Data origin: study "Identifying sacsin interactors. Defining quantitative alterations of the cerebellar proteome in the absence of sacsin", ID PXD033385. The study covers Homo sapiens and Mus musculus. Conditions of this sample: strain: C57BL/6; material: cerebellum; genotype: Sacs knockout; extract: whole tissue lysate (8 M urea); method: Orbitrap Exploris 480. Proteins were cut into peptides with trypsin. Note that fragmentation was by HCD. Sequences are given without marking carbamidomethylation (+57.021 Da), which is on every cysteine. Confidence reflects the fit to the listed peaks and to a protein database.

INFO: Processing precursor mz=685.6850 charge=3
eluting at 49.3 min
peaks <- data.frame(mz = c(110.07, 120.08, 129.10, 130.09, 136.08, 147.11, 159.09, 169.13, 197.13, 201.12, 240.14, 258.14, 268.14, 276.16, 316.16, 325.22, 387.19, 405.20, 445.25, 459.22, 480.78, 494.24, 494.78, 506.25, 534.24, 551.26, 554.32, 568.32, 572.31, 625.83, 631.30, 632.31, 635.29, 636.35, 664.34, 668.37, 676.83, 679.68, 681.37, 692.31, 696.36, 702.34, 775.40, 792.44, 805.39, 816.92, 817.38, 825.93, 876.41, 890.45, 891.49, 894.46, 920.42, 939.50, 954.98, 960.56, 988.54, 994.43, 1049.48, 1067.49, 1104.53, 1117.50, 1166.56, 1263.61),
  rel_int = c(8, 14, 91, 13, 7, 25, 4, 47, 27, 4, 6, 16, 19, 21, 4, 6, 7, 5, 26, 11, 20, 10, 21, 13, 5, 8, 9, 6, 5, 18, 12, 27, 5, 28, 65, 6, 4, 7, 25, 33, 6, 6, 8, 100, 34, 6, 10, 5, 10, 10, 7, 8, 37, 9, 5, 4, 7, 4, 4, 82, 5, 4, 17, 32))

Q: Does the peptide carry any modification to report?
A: Yes, it bears cyclisation to pyroglutamate on the N-terminus.

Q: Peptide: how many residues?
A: 18 residues.

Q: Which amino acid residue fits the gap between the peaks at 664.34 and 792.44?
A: The separation is 128.10, consistent with lysine (K) at residue mass 128.09.

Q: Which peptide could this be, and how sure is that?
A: {"[Gln->pyro-Glu]-QRPEGIKPVFDLGETEEK": "99%"}

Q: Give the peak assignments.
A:
- 792.44: b7
- 129.10: y1-H2O
- 1067.49: y9
- 664.34: b6
- 169.13: int. PV-CO
- 920.42: y8
- 805.39: y7
- 692.31: y6
- 1263.61: y11
- 636.35: a6
- 197.13: int. PV
- 632.31: y11 2+
- 445.25: b8 2+
- 147.11: y1
- 494.78: b9 2+
- 276.16: y2
- 268.14: b2
- 625.83: b11 2+
- 1166.56: y10
- 258.14: y2-H2O
- 120.08: Imm-F
- 130.09: y1-NH3
- 506.25: y4
- 459.22: int. PVFD
- 890.45: b16 2+
- 494.24: b4
- 775.40: b14 2+
- 894.46: y16 2+
- 551.26: b5
- 679.68: p-H2O 3+
- 387.19: y3-H2O
- 325.22: int. KPV
- 696.36: y12 2+
- 816.92: b15-H2O 2+
- 568.32: b10 2+
- 954.98: b17 2+
- 405.20: y3
- 825.93: b15 2+
- 635.29: y5
- 572.31: int. PVFDL
- 1049.48: y9-H2O